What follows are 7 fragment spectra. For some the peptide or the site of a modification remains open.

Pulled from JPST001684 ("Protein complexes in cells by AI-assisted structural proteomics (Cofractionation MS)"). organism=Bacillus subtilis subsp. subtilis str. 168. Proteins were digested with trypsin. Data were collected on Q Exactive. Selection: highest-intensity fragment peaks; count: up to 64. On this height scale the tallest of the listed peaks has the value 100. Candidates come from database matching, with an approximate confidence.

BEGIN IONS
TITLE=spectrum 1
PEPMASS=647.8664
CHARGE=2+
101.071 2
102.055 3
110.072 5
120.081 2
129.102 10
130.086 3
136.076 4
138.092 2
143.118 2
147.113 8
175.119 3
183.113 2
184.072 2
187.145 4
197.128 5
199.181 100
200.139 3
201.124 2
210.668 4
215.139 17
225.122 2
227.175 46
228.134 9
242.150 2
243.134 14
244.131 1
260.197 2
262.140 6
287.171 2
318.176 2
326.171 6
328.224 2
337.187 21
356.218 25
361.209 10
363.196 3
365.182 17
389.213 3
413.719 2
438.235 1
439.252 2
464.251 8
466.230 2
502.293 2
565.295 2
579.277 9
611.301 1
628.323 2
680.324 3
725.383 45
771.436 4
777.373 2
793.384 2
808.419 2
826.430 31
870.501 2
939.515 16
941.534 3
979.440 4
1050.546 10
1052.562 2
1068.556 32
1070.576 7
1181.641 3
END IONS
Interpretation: IIEITPN[Ammonia-loss]GIVDK
Confidence: 0.70
Matched peaks:
m/z 147.113: y(1) +K
m/z 262.140: y(2) +D
m/z 361.209: y(3) +V
m/z 725.383: y(7)
m/z 363.196: y(7)++
m/z 826.430: y(8) +T
m/z 413.719: y(8)++
m/z 939.515: y(9) +I
m/z 1068.556: y(10) +E
m/z 1181.641: y(11) +I
m/z 227.175: b(2) +II
m/z 356.218: b(3) +E
m/z 129.102: y(1)-H2O
m/z 130.086: y(1)-NH3
m/z 244.131: y(2)-H2O
m/z 611.301: y(6)-NH3
m/z 808.419: y(8)-H2O
m/z 1050.546: y(10)-H2O
m/z 199.181: a(2)
m/z 328.224: a(3)
m/z 187.145: int. IT-CO
m/z 197.128: int. IT-H2O
m/z 215.139: int. IT
m/z 225.122: int. IE-H2O
m/z 243.134: int. IE
m/z 365.182: int. PN[Ammonia-loss]GI
m/z 464.251: int. PN[Ammonia-loss]GIV
m/z 579.277: int. PN[Ammonia-loss]GIVD
m/z 102.055: E immonium

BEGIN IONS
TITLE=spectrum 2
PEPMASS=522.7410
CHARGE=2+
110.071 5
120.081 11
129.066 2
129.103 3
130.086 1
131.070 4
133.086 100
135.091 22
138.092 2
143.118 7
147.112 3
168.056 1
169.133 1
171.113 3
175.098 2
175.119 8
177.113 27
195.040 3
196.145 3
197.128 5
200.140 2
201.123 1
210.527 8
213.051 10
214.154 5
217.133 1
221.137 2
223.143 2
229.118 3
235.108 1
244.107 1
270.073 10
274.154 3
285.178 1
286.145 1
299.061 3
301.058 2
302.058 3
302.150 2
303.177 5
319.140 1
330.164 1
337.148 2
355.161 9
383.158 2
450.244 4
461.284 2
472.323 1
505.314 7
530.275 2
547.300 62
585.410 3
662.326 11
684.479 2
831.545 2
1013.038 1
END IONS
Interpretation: DN[Ammonia-loss]GIDPFGAR
Confidence: 0.75
Matched peaks:
m/z 175.119: y(1) +R
m/z 303.177: y(3) +GA
m/z 450.244: y(4) +F
m/z 547.300: y(5) +P
m/z 274.154: y(5)++
m/z 662.326: y(6) +D
m/z 213.051: b(2) +DN[Ammonia-loss]
m/z 270.073: b(3) +G
m/z 383.158: b(4) +I
m/z 530.275: y(5)-NH3
m/z 195.040: b(2)-H2O
m/z 355.161: a(4)
m/z 302.150: int. PFG
m/z 120.081: F immonium

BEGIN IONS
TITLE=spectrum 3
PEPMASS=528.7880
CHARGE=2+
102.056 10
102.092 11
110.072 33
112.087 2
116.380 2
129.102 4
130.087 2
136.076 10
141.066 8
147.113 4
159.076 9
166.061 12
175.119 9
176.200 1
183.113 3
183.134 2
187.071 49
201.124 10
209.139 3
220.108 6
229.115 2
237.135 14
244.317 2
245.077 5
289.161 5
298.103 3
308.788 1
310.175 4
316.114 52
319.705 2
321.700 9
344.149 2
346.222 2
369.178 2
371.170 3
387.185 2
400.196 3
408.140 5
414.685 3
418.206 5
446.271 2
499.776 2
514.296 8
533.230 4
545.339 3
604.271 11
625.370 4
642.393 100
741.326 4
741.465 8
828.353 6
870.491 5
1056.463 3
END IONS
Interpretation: ADEVPVRE[Methyl]K
Confidence: 0.50
Next best: ADEVPVR[Methyl]EK (0.40)
Organism: Bacillus subtilis
Matched peaks (top candidate):
m/z 147.113: y(1) +K
m/z 446.271: y(3) +RE[Methyl]
m/z 545.339: y(4) +V
m/z 642.393: y(5) +P
m/z 321.700: y(5)++
m/z 741.465: y(6) +V
m/z 187.071: b(2) +AD
m/z 316.114: b(3) +E
m/z 129.102: y(1)-H2O
m/z 130.087: y(1)-NH3
m/z 625.370: y(5)-NH3
m/z 298.103: b(3)-H2O
m/z 159.076: a(2)
m/z 245.077: int. DE
m/z 102.056: E immonium
m/z 112.087: R-NH3 immonium

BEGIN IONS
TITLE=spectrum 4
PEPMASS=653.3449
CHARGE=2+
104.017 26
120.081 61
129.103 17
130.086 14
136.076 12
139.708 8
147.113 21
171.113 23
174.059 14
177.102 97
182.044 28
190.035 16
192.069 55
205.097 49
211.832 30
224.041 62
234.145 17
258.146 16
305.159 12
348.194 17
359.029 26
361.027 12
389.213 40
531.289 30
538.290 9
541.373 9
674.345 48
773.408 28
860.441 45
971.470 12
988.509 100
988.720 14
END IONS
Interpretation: GFIGASVE[Methyl]AANQK
Confidence: 0.90
Intensity explained: 62%
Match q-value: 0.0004
Organism: Bacillus subtilis
Matched peaks:
m/z 147.113: y(1) +K
m/z 389.213: y(3) +NQ
m/z 531.289: y(5) +AA
m/z 674.345: y(6) +E[Methyl]
m/z 773.408: y(7) +V
m/z 860.441: y(8) +S
m/z 988.509: y(10) +GA
m/z 205.097: b(2) +GF
m/z 129.103: y(1)-H2O
m/z 130.086: y(1)-NH3
m/z 258.146: y(2)-NH3
m/z 971.470: y(10)-NH3
m/z 177.102: a(2)
m/z 171.113: int. IG
m/z 120.081: F immonium

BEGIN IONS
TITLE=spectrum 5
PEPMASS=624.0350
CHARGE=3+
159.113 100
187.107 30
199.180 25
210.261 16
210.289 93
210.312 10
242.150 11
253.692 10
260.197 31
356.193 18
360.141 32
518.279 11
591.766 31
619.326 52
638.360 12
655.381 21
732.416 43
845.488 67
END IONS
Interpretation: SVIQNLLGTVLITE[Methyl]DLK
Confidence: 0.25
Next best: SVIQNLLGTVLITED[Methyl]LK (0.15)
Matched peaks (top candidate):
m/z 260.197: y(2) +LK
m/z 518.279: y(4) +E[Methyl]D
m/z 619.326: y(5) +T
m/z 732.416: y(6) +I
m/z 845.488: y(7) +L
m/z 187.107: b(2) +SV
m/z 655.381: b(6)
m/z 638.360: b(6)-NH3
m/z 159.113: a(2)
m/z 242.150: int. IQ
m/z 356.193: int. IQN
m/z 360.141: int. TE[Methyl]D

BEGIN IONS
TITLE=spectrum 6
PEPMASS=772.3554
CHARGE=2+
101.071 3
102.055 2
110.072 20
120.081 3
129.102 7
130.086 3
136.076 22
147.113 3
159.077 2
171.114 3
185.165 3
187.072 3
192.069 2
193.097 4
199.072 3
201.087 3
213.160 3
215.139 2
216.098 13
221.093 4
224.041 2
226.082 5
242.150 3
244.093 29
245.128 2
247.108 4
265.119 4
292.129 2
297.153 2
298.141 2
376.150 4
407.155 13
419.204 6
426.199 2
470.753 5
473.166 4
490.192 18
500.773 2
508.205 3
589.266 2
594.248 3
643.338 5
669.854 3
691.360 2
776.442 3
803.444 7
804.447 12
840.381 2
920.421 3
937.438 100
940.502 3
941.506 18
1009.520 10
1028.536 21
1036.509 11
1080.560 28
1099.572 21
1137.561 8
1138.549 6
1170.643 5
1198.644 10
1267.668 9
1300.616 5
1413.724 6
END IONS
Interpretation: NEYTVPFVC[+71.0371]GC[+71.0371]R[+14.0157]
Confidence: 0.40
Matched peaks:
m/z 594.248: y(4)
m/z 840.381: y(6) +FV
m/z 937.438: y(7) +P
m/z 1036.509: y(8) +V
m/z 1137.561: y(9) +T
m/z 1300.616: y(10) +Y
m/z 244.093: b(2) +NE
m/z 407.155: b(3) +Y
m/z 508.205: b(4) +T
m/z 920.421: y(7)-NH3
m/z 226.082: b(2)-H2O
m/z 490.192: b(4)-H2O
m/z 589.266: b(5)-H2O
m/z 216.098: a(2)
m/z 245.128: int. PF
m/z 247.108: int. YT-H2O
m/z 265.119: int. YT
m/z 102.055: E immonium
m/z 120.081: F immonium
m/z 136.076: Y immonium

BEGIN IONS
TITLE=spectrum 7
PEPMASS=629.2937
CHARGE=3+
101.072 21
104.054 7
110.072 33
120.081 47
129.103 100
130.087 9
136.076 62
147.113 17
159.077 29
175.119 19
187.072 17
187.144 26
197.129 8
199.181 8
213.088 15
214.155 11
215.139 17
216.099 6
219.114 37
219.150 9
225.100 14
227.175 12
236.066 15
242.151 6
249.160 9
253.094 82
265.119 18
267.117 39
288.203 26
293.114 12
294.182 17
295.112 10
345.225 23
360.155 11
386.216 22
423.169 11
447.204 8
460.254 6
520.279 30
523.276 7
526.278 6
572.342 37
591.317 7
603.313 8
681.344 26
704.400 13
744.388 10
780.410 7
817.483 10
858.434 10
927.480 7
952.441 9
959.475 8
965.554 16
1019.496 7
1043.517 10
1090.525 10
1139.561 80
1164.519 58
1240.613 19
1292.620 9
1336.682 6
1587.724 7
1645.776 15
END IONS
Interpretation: DAIYMKPDFSDE[Methyl]DGIR
Confidence: 0.85
Intensity explained: 26%
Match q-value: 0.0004
Organism: Bacillus subtilis
Matched peaks:
m/z 175.119: y(1) +R
m/z 288.203: y(2) +I
m/z 345.225: y(3) +G
m/z 460.254: y(4) +D
m/z 603.313: y(5) +E[Methyl]
m/z 952.441: y(8) +FSD
m/z 1164.519: y(10) +PD
m/z 1292.620: y(11) +K
m/z 187.072: b(2) +DA
m/z 159.077: a(2)
m/z 360.155: int. PDF
m/z 104.054: M immonium
m/z 120.081: F immonium
m/z 136.076: Y immonium